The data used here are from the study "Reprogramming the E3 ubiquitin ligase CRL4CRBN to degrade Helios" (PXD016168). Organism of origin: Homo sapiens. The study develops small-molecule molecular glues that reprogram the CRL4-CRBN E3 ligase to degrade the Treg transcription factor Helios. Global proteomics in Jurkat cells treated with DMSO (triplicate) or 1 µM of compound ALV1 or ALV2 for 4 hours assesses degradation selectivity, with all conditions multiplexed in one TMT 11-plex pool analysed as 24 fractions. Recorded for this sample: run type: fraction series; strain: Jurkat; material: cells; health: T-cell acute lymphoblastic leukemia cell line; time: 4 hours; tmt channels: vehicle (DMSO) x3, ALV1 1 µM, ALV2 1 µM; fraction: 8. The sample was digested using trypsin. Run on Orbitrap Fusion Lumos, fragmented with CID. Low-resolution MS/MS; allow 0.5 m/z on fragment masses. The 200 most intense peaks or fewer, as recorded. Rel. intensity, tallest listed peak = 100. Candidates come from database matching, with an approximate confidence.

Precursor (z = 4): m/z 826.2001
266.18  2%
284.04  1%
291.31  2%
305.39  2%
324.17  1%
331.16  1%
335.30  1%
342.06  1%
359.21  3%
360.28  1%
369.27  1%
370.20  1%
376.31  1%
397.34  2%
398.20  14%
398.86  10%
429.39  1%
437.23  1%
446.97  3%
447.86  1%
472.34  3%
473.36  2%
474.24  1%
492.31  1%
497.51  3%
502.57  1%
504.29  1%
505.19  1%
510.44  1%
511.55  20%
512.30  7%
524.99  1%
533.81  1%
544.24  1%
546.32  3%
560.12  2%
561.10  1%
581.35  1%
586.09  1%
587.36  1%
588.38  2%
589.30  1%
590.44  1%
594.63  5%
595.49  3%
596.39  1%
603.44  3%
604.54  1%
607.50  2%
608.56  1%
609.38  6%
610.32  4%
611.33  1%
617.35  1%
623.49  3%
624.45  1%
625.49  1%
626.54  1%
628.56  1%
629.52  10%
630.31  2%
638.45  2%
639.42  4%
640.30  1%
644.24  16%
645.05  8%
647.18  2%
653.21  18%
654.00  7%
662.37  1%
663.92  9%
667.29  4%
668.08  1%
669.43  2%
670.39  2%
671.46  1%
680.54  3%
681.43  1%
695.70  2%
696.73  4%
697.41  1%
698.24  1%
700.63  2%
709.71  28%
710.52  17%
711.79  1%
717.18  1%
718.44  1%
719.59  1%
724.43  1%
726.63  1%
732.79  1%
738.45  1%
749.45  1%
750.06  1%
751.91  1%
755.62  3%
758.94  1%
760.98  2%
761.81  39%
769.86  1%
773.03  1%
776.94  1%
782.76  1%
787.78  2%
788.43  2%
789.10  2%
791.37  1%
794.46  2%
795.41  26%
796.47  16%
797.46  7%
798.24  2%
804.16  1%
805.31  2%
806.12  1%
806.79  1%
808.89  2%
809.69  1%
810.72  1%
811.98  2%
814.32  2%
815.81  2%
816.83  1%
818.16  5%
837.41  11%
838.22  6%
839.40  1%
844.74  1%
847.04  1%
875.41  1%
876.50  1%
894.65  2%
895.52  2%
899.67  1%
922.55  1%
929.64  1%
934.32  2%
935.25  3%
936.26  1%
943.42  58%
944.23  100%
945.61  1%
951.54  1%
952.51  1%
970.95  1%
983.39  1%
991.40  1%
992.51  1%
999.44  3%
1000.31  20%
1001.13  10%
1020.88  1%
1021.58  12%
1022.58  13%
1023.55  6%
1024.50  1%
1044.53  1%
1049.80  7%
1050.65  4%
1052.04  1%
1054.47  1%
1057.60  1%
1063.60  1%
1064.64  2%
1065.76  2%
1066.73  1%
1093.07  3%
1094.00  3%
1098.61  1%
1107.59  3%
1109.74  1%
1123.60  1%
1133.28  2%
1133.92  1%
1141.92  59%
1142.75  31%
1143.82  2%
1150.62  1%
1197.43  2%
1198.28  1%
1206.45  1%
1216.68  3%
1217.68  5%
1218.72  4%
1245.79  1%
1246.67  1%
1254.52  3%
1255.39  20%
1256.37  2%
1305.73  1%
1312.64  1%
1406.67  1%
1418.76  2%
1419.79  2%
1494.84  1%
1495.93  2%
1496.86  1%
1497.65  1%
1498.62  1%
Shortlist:
#1 [TMT6plex]-ELHADPEPSVIPDVK[TMT6plex]PGASSSLLSQNR - 0.99
Modified residues: a TMT 6/10/11-plex tag on the N-terminus and a TMT 6/10/11-plex tag on K15
Theoretical neutral mass: 3300.7720 Da
Intensity explained: 39%
Cleavages seen: 12 of 26
From protein: Protein PRR14L (PRR14L, Q5THK1)
Taxon: Homo sapiens
Observed mass: 3300.771 Da
Residues whose order the peaks leave open: P8-S9, P12-D13, V14-K15, P16-R27
Peak annotations:
305.39 b3++
359.21 b1
360.28 b1 iso1
398.20 b5++
446.97 b6++
472.34 b2
511.55 b7++
603.44 b9++
609.38 b3
653.21 b10++
680.54 b4
681.43 b4 iso1
709.71 b11++
795.41 b5
796.47 b5 iso1
837.41 y14++
943.42 y16++
944.23 y25+++
1021.58 b7
1216.68 y12
1254.52 y22++